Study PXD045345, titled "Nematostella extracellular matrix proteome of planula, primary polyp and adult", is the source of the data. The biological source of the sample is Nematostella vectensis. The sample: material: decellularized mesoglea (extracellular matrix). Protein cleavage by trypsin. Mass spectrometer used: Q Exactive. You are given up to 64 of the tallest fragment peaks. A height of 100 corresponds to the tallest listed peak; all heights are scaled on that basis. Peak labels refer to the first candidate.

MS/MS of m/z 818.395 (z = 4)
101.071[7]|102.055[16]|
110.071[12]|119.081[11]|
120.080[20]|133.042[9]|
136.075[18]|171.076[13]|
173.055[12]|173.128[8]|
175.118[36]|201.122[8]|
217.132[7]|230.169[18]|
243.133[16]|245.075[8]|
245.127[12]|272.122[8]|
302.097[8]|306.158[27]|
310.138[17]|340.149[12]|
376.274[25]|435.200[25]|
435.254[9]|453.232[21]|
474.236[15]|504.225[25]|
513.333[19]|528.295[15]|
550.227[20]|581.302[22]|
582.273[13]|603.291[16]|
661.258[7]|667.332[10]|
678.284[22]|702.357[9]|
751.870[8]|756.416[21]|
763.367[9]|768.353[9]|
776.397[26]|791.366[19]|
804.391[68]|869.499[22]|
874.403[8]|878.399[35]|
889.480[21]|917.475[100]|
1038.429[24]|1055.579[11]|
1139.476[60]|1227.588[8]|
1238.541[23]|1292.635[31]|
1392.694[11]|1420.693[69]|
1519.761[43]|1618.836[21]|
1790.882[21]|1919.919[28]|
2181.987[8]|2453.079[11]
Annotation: 175.12 [y1 +R], 306.16 [y2 +M], 435.20 [y3 +E], 550.23 [y4 +D], 678.28 [y5 +Q], 791.37 [y6 +L], 878.40 [y7 +S], 1038.43 [y8 +C(cam)], 1139.48 [y9 +T], 1238.54 [y10 +V], 667.33 [b4], 804.39 [b5 +H], 917.48 [b6 +I], 581.30 [b8(2+) +PF], 1292.64 [b9 +M], 1420.69 [b10 +Q], 474.24 [b10(3+)], 1519.76 [b11 +V], 1618.84 [b12 +V], 1790.88 [b14 +GD], 1919.92 [b15 +E], 661.26 [y5-NH3], 751.87 [b11-NH3(2+)], 776.40 [a5], 889.48 [a6], 1392.69 [a10], 173.06 [internal GD], 173.13 [internal VT-CO], 201.12 [internal VT], 217.13 [internal PF-CO], 243.13 [internal EL], 245.08 [internal DE], 245.13 [internal PF], 272.12 [internal VGD], 302.10 [internal GDE], 504.23 [internal PFMQ], 603.29 [internal PFMQV], 702.36 [internal PFMQVV], 101.07 [Imm-Q], 102.06 [Imm-E], 110.07 [Imm-H], 120.08 [Imm-F], 133.04 [Imm-C(cam)], 230.17 [tag ion]
Best match: (tmt)-GHENHIPFMQVVGDELVTC(cam)SLQDEMR
Assignment confidence: secure
Mods: a TMT 6/10/11-plex tag on the N-terminus and carbamidomethylation on C19
Chemical formula: C136[13C]4H221N38[15N]O45S3
Calculated mass: 3269.5470 Da
Matched intensity: 78%
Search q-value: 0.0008
Source protein: Actin-interacting protein 1 (NEMVEDRAFT_v1g164461, A7RZB4)
Protein positions: 364-389
Taxon: Nematostella vectensis